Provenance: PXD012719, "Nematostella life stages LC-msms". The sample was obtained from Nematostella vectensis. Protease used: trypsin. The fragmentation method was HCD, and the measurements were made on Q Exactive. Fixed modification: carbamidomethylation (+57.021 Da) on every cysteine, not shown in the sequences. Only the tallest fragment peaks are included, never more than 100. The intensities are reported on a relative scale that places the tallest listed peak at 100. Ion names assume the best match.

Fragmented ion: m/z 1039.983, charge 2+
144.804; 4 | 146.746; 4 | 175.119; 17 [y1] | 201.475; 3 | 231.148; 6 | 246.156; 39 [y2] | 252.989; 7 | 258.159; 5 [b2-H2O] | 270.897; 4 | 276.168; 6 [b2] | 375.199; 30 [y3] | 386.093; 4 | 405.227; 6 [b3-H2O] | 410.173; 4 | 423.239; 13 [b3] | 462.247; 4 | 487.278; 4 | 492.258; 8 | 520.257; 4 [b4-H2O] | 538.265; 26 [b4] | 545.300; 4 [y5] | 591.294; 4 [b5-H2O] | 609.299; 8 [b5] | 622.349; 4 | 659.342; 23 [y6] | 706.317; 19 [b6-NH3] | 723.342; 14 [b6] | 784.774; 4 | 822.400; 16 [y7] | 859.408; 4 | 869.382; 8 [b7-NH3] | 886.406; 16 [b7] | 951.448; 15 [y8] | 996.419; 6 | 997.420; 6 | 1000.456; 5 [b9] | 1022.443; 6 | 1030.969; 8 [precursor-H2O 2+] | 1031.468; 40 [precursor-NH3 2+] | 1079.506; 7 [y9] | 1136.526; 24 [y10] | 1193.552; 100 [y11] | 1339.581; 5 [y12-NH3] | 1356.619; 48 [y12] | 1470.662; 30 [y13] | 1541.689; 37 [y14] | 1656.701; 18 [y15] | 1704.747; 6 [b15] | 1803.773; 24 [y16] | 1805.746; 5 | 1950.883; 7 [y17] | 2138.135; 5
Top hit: KFFDANYGGQEYNAVEAR
Certainty: 99%
Formula: C93H131N25O30 | Calculated monoisotopic mass: 2077.9494 Da | Share of listed intensity explained: 88% | Protein: Microtubule-associated protein RP/EB family member 1 (NEMVEDRAFT_v1g196354, A7RFB4) | Species: Nematostella vectensis | Order not fixed by the main ion series: A14-V15